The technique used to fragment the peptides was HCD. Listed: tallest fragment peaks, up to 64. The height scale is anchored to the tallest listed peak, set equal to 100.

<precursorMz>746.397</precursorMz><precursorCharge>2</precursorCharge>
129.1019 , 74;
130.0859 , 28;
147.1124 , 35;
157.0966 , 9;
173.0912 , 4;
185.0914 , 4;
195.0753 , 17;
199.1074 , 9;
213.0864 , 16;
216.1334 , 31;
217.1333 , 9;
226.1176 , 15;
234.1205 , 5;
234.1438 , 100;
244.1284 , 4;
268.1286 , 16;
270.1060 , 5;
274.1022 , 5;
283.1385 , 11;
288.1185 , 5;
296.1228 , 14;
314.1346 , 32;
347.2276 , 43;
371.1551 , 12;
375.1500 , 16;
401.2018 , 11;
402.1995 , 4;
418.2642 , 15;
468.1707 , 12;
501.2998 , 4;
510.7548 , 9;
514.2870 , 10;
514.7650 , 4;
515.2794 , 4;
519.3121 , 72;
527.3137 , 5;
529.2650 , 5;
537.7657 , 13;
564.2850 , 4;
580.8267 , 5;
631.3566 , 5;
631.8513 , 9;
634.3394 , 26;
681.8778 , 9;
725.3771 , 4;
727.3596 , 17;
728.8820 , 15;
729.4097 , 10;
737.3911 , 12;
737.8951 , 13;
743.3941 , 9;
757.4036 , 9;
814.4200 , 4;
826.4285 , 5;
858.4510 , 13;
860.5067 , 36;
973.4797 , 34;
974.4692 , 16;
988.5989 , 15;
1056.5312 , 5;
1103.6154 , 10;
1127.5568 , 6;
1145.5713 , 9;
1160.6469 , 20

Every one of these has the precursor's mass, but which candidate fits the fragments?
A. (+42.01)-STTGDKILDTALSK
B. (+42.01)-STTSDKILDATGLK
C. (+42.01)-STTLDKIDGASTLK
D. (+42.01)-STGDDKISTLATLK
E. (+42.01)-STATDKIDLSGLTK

Candidate A, (+42.01)-STTGDKILDTALSK. Matching the b and y ions to the spectrum gives 16 for A, 7 for B, 7 for C, 4 for D and 5 for E.

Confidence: 99%
Peak labels: y(1) (147.1124), y(2) (234.1438), y(3) (347.2276), y(4) (418.2642), y(5) (519.3121), y(6) (634.3394), y(8) (860.5067), y(9) (988.5989), y(11) (1160.6469), y(11)(2+) (580.8267), y(12)(2+) (631.3566), y(13)(2+) (681.8778), b(8) (858.4510), b(9) (973.4797), b(10)(2+) (537.7657), b(11) (1145.5713), y(1)-H2O (129.1019), y(1)-NH3 (130.0859), y(2)-H2O (216.1334), y(5)-H2O (501.2998), y(7)-H2O (729.4097), b(2)-H2O (213.0864), b(3)-H2O (314.1346), b(4)-H2O (371.1551), b(7)-H2O (727.3596), b(11)-H2O (1127.5568), b(11)-H2O(2+) (564.2850), p-H2O(2+) (737.3911), int(TA) (173.0912), int(DK) (244.1284), int(DTA-H2O) (270.1060), int(TGD) (274.1022), int(DTA) (288.1185), int(TTGD) (375.1500), int(LDTA) (401.2018), int(TGDK) (402.1995), p-H2O(2+) iso1 (737.8951)